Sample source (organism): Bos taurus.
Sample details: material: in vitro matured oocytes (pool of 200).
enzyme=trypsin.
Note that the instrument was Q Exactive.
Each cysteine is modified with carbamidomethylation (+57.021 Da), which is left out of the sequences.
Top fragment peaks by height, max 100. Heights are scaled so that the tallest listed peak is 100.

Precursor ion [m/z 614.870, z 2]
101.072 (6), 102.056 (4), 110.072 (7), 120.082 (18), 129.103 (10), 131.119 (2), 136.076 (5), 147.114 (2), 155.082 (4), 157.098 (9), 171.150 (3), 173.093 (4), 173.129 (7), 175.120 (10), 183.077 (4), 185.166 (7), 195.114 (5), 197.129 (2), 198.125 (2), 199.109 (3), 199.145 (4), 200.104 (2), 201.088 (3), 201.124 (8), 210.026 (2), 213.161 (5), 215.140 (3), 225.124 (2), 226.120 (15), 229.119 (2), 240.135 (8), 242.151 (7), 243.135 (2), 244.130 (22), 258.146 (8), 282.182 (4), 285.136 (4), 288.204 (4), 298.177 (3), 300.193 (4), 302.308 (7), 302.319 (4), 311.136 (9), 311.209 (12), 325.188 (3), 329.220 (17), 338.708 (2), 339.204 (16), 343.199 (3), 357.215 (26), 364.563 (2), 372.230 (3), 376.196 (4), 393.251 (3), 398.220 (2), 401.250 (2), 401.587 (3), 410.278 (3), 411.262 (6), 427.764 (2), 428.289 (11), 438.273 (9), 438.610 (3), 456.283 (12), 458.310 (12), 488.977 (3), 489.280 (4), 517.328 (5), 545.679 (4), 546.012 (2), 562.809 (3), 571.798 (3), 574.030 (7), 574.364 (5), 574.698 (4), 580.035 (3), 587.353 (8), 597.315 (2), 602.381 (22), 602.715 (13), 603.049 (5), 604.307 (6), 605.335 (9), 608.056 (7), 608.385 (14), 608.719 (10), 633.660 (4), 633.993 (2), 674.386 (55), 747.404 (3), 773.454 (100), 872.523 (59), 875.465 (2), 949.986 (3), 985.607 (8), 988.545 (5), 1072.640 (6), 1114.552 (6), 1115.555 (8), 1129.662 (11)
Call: VGSLVVSEGIIR (99%)
Modified residues: none
Chemical formula: C54H97N15O17
Share of listed intensity explained: 59%
Cleavages seen: 10 of 11
Organism: Bos taurus
Observed mass: 1227.725 Da
Residues whose order the peaks leave open: G9-I10
Ions assigned: imm(E) 102.056 | a2 129.103 | b2 157.098 | int. VV-28 171.150 | int. SL-28 173.129 | y1 175.120 | int. LV-28 185.166 | int. VV 199.145 | int. SL 201.124 | int. LV 213.161 | b3-18 226.120 | int. GSL-18 240.135 | b3 244.130 | int. GSL 258.146 | int. SLV-18 282.182 | y2 288.204 | int. SLV 300.193 | a4 329.220 | b4-18 339.204 | b4 357.215 | y8-18^2 427.764 | a5 428.289 | b5-18 438.273 | b5 456.283 | y4 458.310 | y5 587.353 | y6 674.386 | y7 773.454 | y8 872.523 | y9 985.607 | y10 1072.640 | y11 1129.662